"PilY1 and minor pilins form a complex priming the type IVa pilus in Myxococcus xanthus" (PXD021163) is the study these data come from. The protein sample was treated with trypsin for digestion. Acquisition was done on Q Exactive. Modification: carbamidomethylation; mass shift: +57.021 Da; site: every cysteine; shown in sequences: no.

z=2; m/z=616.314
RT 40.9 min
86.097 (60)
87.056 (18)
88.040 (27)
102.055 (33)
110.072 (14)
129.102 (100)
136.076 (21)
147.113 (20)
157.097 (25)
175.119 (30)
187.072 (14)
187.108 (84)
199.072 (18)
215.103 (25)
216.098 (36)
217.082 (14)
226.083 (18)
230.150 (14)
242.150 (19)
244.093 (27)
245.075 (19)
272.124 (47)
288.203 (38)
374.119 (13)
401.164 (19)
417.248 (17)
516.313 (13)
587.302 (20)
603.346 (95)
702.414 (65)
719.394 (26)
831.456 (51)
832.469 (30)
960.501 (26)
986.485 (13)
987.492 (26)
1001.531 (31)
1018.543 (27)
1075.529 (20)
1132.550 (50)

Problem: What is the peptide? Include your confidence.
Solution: VGDEEVSVELR
Reliability: very high, 99%

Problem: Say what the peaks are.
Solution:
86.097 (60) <L/I immonium>
87.056 (18) <unassigned>
88.040 (27) <D immonium>
102.055 (33) <E immonium>
110.072 (14) <unassigned>
129.102 (100) <a2>
136.076 (21) <unassigned>
147.113 (20) <unassigned>
157.097 (25) <b2>
175.119 (30) <y1>
187.072 (14) <unassigned>
187.108 (84) <internal-VS>
199.072 (18) <unassigned>
215.103 (25) <unassigned>
216.098 (36) <unassigned>
217.082 (14) <internal-DE-CO>
226.083 (18) <unassigned>
230.150 (14) <unassigned>
242.150 (19) <unassigned>
244.093 (27) <unassigned>
245.075 (19) <internal-DE>
272.124 (47) <b3>
288.203 (38) <y2>
374.119 (13) <internal-DEE>
401.164 (19) <b4>
417.248 (17) <y3>
516.313 (13) <y4>
587.302 (20) <unassigned>
603.346 (95) <y5>
702.414 (65) <y6>
719.394 (26) <unassigned>
831.456 (51) <y7>
832.469 (30) <unassigned>
960.501 (26) <y8>
986.485 (13) <unassigned>
987.492 (26) <unassigned>
1001.531 (31) <unassigned>
1018.543 (27) <unassigned>
1075.529 (20) <y9>
1132.550 (50) <y10>

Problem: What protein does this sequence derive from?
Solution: YicC family protein (MXAN_4706, Q1D3A5), residues 15 to 25.